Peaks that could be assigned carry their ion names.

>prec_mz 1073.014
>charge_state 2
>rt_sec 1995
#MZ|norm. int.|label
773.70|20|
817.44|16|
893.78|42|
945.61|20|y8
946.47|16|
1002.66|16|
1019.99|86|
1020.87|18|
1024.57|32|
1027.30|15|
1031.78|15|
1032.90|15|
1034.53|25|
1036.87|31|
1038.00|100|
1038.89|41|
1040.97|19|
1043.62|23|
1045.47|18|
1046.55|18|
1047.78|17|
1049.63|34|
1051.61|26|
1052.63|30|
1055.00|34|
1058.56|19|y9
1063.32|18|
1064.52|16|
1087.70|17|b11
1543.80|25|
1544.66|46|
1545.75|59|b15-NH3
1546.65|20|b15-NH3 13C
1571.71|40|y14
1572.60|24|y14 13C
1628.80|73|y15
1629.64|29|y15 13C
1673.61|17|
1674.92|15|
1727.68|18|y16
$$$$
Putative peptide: TGC[Carbamidomethyl]VVGPTSDILFQSYSADK
Estimated confidence: highly likely, 90%
Chemical formula: C93H145N23O33S
Share of listed intensity explained: 27%
Backbone bonds with an ion: 5 of 19
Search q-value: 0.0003
From protein: HTH deoR-type domain-containing protein (B2M23_16205, A0AAC9QWP6)
Protein positions: 152-171
Organism: Eubacterium limosum
Precursor neutral mass: 2144.013 Da

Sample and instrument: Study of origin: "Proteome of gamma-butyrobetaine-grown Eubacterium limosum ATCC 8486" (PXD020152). The material is from Eubacterium limosum. Sample conditions: strain: ATCC 8486; genome: CP019962.1; material: cells; treatment: gamma-butyrobetaine as growth substrate; dose: 50 mM; medium: defined anaerobic low salt medium. The sample was digested using trypsin. Instrument = Orbitrap Fusion. Fragment masses are of low resolution, good to about 0.5 m/z.